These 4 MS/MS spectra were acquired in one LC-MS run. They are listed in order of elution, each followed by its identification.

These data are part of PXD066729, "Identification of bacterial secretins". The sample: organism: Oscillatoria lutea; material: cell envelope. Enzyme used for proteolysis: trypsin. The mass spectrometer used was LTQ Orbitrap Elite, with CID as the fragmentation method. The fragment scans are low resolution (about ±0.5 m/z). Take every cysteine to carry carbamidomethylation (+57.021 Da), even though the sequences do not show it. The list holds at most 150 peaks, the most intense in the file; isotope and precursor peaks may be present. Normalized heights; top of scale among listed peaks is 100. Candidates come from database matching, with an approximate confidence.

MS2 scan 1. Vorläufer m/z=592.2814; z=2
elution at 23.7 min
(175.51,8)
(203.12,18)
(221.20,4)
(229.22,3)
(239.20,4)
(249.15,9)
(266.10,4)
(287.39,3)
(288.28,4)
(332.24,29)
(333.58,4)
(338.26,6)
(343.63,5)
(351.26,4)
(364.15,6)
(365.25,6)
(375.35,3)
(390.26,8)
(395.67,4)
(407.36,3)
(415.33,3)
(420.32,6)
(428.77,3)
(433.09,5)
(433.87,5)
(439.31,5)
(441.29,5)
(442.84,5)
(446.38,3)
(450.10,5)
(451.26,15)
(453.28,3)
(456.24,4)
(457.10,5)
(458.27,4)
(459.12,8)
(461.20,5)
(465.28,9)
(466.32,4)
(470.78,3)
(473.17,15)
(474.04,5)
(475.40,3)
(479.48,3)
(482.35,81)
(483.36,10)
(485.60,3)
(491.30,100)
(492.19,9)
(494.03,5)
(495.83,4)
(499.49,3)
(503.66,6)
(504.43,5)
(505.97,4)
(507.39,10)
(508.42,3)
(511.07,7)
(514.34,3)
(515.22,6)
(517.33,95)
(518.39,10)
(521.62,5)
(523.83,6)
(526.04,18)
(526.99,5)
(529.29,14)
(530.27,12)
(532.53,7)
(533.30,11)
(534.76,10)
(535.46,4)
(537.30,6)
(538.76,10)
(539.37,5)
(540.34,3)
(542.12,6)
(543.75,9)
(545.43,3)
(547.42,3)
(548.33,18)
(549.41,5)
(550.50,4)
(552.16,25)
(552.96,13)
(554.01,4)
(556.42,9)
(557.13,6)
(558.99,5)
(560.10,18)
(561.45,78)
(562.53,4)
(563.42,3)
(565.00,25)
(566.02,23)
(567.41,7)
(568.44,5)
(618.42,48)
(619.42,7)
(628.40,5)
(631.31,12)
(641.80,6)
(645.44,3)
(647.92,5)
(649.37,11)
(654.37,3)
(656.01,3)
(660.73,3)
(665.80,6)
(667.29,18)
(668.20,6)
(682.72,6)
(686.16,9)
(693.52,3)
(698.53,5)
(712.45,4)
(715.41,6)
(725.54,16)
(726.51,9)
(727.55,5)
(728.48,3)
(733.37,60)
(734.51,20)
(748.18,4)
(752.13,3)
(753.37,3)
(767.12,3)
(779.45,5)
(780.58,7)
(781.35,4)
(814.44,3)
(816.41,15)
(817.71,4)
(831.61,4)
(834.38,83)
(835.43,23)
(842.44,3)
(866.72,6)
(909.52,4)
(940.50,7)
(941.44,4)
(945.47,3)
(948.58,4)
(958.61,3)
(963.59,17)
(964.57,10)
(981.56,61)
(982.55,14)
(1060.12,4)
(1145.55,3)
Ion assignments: b2 (203.12), b3-H2O (332.24), y4 (420.32), b4 (451.26), y9-H2O^2 (482.35), y9^2 (491.30), y5 (517.33), y5+i (518.39), b5-H2O (548.33), b5-H2O+i (549.41), y6 (618.42), y6+i (619.42), b6-H2O (649.37), b6 (667.29), b6+i (668.20), y7 (733.37), y7+i (734.51), y8-H2O (816.41), y8 (834.38), y8+i (835.43), y9 (981.56), y9+i (982.55)
Top candidate: TTFTDTPSGTR
Reliability: 0.99

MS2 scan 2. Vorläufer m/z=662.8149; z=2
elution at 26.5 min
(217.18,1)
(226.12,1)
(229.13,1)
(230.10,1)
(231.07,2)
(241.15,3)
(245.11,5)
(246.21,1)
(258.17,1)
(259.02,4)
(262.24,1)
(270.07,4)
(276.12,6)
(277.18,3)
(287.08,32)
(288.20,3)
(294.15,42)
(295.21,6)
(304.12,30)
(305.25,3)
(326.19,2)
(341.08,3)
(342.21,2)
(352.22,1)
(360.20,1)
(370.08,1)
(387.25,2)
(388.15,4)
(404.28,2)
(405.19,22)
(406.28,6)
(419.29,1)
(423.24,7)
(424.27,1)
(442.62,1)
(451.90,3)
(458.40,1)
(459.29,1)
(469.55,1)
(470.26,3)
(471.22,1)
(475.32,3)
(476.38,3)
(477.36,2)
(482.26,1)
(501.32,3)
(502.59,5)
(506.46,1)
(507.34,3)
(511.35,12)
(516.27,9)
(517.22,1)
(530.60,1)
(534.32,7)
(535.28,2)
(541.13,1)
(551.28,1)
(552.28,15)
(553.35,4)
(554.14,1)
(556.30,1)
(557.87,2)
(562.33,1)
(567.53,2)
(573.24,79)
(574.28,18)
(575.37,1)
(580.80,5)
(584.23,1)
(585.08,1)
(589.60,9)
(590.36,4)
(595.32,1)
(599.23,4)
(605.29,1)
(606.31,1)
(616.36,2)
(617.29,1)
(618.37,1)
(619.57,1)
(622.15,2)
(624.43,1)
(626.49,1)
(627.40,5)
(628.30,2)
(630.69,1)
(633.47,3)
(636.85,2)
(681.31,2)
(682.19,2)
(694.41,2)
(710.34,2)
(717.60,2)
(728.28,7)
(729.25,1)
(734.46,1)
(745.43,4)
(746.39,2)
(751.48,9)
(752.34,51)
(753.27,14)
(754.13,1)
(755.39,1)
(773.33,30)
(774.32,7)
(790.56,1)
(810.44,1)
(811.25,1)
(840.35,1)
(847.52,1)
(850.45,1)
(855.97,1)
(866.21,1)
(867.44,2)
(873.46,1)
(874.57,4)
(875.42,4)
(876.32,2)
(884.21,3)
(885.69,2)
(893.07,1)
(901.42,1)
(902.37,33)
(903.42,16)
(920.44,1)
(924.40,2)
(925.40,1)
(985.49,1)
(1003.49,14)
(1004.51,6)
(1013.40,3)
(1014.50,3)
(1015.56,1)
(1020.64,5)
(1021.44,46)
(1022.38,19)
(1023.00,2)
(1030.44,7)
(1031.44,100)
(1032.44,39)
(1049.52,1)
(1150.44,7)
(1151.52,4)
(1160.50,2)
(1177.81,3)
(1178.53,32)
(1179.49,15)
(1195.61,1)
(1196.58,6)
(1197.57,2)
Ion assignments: b5^2 or b2-NH3 (287.08), y2 (294.15), b2 (304.12), y3-H2O (405.19), y3 (423.24), y3+i (424.27), y9^2 (511.35), b9^2 (516.27), y4-H2O (534.32), y4 (552.28), y4+i (553.35), b5 (573.24), b5+i (574.28), y10^2 or b10^2 (589.60), y6 (752.34), y6+i (753.27), b7 (773.33), b7+i (774.32), b8 (902.37), b8+i (903.42), y8 (924.40), y8+i (925.40), y9-H2O or a9 (1003.49), b9-H2O (1013.40), y9 (1021.44), y9+i (1022.38), b9 (1031.44), b9+i (1032.44), b10 (1178.53), b10+i (1179.49)
Top candidate: FRPGDEAQ[+0.9840]EFK
Reliability: 0.98

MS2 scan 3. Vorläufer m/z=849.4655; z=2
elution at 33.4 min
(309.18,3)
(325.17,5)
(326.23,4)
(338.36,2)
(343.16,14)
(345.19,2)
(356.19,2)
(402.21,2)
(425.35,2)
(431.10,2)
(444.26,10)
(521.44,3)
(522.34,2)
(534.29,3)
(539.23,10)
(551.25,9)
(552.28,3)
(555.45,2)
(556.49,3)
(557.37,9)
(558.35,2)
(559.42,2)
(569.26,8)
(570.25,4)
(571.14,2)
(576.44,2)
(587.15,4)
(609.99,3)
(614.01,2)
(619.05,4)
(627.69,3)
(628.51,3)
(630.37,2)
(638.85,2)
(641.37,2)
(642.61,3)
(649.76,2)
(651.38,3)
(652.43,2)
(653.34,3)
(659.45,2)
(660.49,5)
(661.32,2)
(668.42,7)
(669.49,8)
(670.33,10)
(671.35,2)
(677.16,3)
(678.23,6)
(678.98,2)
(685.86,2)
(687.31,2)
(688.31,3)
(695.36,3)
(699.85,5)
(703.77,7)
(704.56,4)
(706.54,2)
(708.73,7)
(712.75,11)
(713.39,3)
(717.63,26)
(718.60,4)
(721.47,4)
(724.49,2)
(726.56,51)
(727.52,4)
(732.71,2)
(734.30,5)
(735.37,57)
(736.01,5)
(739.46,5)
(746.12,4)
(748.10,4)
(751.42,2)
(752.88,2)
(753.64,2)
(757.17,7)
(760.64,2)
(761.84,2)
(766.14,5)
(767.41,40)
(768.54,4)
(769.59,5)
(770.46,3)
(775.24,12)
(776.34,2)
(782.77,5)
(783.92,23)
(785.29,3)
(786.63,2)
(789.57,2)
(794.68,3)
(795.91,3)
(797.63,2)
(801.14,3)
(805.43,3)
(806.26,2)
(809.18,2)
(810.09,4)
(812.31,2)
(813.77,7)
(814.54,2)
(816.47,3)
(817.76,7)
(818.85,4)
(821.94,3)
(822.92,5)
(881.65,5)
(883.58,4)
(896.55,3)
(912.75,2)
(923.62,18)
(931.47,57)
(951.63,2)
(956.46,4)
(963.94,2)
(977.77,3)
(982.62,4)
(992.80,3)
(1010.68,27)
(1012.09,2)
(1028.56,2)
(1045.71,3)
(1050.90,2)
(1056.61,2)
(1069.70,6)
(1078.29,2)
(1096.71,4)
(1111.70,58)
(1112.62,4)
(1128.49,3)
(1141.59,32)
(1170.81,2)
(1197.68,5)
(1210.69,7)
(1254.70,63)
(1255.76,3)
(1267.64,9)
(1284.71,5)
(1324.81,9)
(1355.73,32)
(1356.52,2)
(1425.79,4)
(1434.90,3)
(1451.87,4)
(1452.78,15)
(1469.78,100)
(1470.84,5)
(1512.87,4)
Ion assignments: y3-H2O (325.17), y3 (343.16), b4-H2O (356.19), b5 (431.10), y4 (444.26), y5-H2O (539.23), y5 (557.37), y5+i (558.35), b7-H2O (569.26), y6 or b8-H2O (670.33), b8 (688.31), b15-H2O^2 (726.56), b15^2 (735.37), y7 (767.41), y7+i (768.54), b9 (775.24), b9+i (776.34), b16^2 (783.92), y8 (923.62), b10 (931.47), y9 (1010.68), b11 (1028.56), y10 (1111.70), y10+i (1112.62), b12 (1141.59), y11 (1210.69), b13 (1254.70), b13+i (1255.76), y12 (1267.64), y13 (1324.81), b14 (1355.73), y14 (1425.79), b15-H2O (1451.87), b15-NH3 (1452.78), b15 (1469.78), b15+i (1470.84), y15 (1512.87)
Top candidate: GQSTGGVTSRPIITNPL
Reliability: 0.99

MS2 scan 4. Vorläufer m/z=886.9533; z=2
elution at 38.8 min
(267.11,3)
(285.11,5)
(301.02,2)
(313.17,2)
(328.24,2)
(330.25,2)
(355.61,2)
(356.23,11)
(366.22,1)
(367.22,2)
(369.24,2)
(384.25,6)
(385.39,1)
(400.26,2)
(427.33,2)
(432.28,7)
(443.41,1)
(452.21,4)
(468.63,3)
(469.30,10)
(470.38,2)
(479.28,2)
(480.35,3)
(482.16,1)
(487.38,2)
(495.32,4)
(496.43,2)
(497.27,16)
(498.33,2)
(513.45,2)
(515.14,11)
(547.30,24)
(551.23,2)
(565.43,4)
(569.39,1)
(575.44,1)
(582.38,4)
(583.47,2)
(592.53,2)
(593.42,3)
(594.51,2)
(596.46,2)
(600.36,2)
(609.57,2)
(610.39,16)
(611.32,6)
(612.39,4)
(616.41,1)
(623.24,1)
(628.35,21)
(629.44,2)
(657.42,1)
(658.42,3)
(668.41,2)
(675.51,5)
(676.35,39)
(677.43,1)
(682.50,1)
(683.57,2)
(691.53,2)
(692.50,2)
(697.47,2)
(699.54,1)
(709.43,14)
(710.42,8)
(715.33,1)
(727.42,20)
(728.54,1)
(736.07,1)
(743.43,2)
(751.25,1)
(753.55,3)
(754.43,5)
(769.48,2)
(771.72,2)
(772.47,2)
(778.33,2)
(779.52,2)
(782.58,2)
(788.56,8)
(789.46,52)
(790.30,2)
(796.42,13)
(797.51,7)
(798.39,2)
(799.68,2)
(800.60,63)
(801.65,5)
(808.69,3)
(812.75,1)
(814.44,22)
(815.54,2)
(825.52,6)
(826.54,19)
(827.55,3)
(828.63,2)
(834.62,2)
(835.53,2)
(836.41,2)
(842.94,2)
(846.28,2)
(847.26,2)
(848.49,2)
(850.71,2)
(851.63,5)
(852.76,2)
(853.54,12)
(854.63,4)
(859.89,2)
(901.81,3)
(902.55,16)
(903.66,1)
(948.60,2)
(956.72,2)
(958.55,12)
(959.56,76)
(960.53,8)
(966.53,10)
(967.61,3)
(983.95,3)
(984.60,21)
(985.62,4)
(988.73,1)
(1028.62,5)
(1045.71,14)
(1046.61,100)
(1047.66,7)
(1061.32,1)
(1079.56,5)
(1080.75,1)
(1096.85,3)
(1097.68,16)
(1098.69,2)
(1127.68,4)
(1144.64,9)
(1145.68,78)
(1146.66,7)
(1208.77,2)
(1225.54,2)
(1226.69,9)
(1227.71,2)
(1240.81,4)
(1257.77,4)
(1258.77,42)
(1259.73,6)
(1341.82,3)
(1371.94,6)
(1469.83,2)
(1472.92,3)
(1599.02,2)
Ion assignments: b4-H2O (384.25), b4-H2O+i (385.39), y3 (432.28), y8^2 (480.35), b5-H2O (497.27), b5 or y9-H2O^2 (515.14), y4 (547.30), b6-H2O (610.39), b6 (628.35), b6+i (629.44), y5-H2O (658.42), y5 (676.35), y5+i (677.43), b7-H2O (709.43), b7 (727.42), b7+i (728.54), y6 (789.46), y6+i (790.30), b8-H2O (796.42), b8 (814.44), b8+i (815.54), b9-H2O (853.54), y7 (902.55), y7+i (903.66), y8 (959.56), y8+i (960.53), b10-H2O (966.53), b10 (984.60), b10+i (985.62), y9-H2O (1028.62), y9 (1046.61), y9+i (1047.66), b11 (1097.68), b11+i (1098.69), y10-H2O (1127.68), y10 (1145.68), y10+i (1146.66), b12-H2O (1208.77), b12 (1226.69), b12+i (1227.71), y11-H2O (1240.81), y11 (1258.77), y11+i (1259.73), b13 (1341.82), y12 (1371.94), b14 (1469.83), y13 (1472.92)
Top candidate: DGQTLIVSGIIQ[+0.9840]DQER
Reliability: 0.99